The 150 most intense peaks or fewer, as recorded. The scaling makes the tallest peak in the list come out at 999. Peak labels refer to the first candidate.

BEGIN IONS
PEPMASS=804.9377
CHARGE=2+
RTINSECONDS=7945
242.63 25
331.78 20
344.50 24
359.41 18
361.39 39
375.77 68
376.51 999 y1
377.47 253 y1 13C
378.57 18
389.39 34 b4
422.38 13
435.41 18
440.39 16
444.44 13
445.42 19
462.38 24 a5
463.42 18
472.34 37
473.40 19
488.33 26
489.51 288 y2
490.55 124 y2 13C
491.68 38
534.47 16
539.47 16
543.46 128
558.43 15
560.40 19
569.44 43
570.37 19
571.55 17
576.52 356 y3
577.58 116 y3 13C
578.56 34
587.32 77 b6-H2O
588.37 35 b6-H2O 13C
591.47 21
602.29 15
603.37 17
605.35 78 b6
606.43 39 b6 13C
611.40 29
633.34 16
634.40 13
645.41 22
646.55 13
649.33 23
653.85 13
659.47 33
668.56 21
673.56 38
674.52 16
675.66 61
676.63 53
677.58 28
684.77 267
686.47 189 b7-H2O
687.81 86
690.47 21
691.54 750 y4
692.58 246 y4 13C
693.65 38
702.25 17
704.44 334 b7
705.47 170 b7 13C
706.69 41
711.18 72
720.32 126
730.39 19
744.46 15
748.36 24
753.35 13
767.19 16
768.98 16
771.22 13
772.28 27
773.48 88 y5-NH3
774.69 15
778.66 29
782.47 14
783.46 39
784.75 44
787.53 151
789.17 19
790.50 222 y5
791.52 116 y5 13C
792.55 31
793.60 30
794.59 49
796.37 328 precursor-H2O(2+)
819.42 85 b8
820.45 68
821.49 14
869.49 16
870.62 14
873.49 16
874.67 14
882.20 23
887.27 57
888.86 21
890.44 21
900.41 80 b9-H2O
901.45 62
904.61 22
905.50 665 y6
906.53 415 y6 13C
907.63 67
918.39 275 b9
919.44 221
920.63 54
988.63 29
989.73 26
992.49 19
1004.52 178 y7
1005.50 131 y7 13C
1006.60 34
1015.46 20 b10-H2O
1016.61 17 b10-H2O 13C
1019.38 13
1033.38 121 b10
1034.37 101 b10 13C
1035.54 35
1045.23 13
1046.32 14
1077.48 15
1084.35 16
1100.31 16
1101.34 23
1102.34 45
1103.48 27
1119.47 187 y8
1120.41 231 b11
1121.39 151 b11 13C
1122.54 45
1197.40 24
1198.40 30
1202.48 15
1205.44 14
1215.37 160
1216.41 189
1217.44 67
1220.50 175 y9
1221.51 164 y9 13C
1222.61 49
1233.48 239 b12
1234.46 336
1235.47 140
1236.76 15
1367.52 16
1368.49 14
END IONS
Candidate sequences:
1. GLAFTDVDVDSIK[+229.1629], 99%
PTMs: a TMT 6/10/11-plex tag on K13 | Calculated mass: 1607.8609 Da | Share of listed intensity explained: 64% | Backbone bonds with an ion: 9 of 12 | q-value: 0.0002 | Measured neutral mass: 1607.861 Da | Order not fixed by the main ion series: G1-F4

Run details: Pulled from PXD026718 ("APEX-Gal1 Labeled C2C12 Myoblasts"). Organism: Mus musculus. Proteolysis was carried out with trypsin. Acquired on Orbitrap Fusion with CID. Fragments were measured at unit resolution, so match them within 0.5 m/z.